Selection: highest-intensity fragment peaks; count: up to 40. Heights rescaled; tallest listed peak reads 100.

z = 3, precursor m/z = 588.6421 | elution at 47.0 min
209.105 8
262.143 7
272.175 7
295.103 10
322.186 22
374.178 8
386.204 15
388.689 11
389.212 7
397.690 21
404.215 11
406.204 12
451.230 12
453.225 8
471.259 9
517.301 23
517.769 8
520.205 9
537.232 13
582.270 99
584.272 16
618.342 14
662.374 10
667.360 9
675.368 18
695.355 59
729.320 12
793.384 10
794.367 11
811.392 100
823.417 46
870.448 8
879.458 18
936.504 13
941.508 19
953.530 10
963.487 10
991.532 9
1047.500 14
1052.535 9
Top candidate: unknown

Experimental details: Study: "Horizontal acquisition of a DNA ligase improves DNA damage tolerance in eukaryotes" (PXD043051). Derived from Adineta vaga. Experimental condition: material: whole animal soluble protein extract. enzyme=trypsin. Which instrument? timsTOF Pro.